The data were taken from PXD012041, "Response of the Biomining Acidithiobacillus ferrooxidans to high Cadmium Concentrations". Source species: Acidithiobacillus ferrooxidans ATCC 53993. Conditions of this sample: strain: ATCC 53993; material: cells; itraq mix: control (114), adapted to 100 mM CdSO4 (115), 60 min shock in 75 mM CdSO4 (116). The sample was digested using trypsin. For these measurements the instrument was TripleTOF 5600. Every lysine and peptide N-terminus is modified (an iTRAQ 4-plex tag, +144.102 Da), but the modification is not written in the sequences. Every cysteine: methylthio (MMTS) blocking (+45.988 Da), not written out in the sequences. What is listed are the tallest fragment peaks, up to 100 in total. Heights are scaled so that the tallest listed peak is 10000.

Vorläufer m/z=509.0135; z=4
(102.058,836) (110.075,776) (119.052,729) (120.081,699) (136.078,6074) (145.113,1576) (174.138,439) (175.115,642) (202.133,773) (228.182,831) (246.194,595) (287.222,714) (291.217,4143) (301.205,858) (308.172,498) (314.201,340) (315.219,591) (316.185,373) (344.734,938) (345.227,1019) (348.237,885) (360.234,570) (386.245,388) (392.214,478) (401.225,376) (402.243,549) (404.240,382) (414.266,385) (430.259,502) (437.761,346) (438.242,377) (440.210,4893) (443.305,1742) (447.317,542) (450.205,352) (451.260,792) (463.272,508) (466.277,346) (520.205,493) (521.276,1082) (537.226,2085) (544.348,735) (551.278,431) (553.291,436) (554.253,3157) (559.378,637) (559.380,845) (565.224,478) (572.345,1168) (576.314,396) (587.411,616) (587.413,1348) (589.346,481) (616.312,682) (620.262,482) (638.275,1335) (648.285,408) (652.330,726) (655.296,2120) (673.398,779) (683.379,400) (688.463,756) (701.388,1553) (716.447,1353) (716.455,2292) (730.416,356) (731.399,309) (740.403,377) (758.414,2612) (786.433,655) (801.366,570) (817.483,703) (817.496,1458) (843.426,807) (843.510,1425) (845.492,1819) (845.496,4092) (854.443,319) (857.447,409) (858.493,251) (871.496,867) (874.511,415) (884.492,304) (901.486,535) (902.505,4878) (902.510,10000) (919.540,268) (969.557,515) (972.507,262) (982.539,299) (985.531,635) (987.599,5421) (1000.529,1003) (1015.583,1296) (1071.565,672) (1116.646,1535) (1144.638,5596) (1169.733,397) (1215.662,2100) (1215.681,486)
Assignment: GLKEEGIEAYTNCK (very strong, 99%)
Chemical formula: C79[13C]9H145N20[15N]3O27S2; Monoisotopic mass: 2032.0335 Da; Precursor mass error: -4.2 ppm; Share of listed intensity explained: 48%; Bond coverage: 13 of 13; Protein: Sulfide-quinone reductase (AFE_1792, B7JBP8); Organism: Acidithiobacillus ferrooxidans; Neutral mass: 2032.025 Da
Marked peaks: b6 at 902.510, Imm-Y at 136.078, b8 at 1144.638, y2 at 440.210, y1 at 291.217, b5 at 845.496, y3 at 554.253, b4 at 716.455, y4 at 655.296, y3-17 at 537.226, a8 at 1116.646, a5 at 817.496, b3 at 587.413, y4-17 at 638.275, b7 at 1015.583, b1 at 202.133, a4 at 688.463, a2 at 287.222, b2 at 315.219, internal KE at 402.243, b9 at 1215.681, a1 at 174.138, b11^2 at 740.403, b11-18^2 at 731.399, b6-18 at 884.492